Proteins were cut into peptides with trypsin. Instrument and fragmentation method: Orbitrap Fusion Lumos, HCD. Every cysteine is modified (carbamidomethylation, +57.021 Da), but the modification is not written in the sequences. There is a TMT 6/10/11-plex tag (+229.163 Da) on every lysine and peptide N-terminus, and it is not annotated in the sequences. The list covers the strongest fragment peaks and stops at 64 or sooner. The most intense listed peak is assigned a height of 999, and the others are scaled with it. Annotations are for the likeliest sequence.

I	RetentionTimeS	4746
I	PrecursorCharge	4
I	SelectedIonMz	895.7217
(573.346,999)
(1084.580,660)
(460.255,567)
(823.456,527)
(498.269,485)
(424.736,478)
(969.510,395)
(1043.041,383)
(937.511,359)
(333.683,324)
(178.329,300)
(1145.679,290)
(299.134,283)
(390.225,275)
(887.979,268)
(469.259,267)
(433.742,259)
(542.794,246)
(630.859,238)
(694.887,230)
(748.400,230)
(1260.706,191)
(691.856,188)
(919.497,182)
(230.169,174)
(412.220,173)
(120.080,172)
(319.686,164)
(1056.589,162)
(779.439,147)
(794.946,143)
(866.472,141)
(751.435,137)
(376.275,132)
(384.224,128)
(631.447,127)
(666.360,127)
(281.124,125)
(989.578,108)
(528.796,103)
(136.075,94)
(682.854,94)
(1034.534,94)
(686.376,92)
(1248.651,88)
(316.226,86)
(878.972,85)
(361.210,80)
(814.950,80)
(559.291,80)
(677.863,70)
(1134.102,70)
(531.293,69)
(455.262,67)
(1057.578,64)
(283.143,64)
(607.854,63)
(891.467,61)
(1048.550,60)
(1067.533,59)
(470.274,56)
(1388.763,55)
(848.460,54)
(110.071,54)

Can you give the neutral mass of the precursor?
3578.858 Da. Working: subtract the proton mass 1.00728 from the m/z, then multiply by 4.

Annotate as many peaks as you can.
imm H 110.071
imm F 120.080
imm Y 136.075
cleaved tag 230.169
internal PSN-H2O 281.124
internal PSN 299.134
y3²⁺ 316.226
b4²⁺ 333.683
b1 361.210
y1 376.275
b5²⁺ 390.225
internal PSNI 412.220
b6-H2O²⁺ 424.736
b6²⁺ 433.742
b7-H2O²⁺ 460.255
b7²⁺ 469.259
a2 470.274
b2 498.269
b8²⁺ 542.794
internal PSNIF 559.291
y9²⁺ 573.346
y10²⁺ 630.859
y3 631.447
b4 666.360
b11-H2O²⁺ 682.854
y11-NH3²⁺ 686.376
b11²⁺ 691.856
y11²⁺ 694.887
b12²⁺ 748.400
y12²⁺ 751.435
b5 779.439
y13²⁺ 794.946
y14-NH3²⁺ 814.950
y14²⁺ 823.456
b6-H2O 848.460
b6 866.472
y15-H2O²⁺ 878.972
y15²⁺ 887.979
precursor-NH3⁴⁺ 891.467
b7-H2O 919.497
b7 937.511
y16²⁺ 969.510
y17-NH3²⁺ 1034.534
y17²⁺ 1043.041
a8 1056.589
b8 1084.580
y9 1145.679
y21²⁺ 1248.651
y10 1260.706
y11 1388.763

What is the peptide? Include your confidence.
MHPALSAFPSNIFYEGSLQN[Deamidated]GVTAADRVK - secure

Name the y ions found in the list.
y1, y3, y9, y10, y11, y12, y13, y14, y15, y16, y17 and y21.

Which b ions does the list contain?
b1, b2, b4, b5, b6, b7, b8, b11 and b12.